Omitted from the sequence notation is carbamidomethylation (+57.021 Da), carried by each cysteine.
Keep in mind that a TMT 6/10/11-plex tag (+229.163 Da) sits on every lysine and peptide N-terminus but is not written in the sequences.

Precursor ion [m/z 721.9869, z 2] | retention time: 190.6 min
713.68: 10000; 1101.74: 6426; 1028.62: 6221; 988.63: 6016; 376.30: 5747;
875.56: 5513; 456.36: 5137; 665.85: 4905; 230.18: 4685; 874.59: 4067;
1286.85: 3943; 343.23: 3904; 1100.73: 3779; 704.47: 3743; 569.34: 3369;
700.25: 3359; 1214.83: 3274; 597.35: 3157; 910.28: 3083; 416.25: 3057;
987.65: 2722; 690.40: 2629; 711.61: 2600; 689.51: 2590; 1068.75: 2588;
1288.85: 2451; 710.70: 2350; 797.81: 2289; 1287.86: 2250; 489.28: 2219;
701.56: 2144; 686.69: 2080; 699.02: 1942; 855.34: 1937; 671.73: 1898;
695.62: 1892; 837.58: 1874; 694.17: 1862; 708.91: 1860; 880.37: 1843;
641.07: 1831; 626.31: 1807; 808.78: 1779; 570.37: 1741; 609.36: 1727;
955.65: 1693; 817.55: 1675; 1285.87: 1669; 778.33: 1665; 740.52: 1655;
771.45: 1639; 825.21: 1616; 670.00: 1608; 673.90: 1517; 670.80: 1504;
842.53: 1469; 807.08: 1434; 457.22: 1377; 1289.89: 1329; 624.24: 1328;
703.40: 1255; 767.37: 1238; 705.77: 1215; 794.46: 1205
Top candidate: IILGNTLLK, probability 0.99
Elemental formula: C62[13C]8H125N13[15N]2O16 | Monoisotopic mass: 1441.9638 Da | Precursor error: -3.1 ppm | Share of listed intensity explained: 22% | Bond coverage: 7 of 8 | Protein match: Arylacetamide deacetylase (Aadac, Q9QZH8) | Position in protein: 32-40 | Neutral mass: 1441.959 Da
Assigned peaks:
343.23  b1
376.30  y1
456.36  b2
457.22  b2 isotope
489.28  y2
569.34  b3
626.31  b4
703.40  y4
740.52  b5
817.55  y5
874.59  y6
987.65  y7
1100.73  y8

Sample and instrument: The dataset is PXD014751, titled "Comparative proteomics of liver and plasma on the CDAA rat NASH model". The specimen is from Rattus norvegicus. Conditions of this sample: strain: Han Wistar (RjHan:WI); time: 12 weeks on diet; diet: CDAA and CSAA animals mixed in one TMT plex. Digest: trypsin. Spectra were recorded on Orbitrap Fusion Lumos using CID fragmentation. MS2 resolution: low (0.5 m/z tolerance).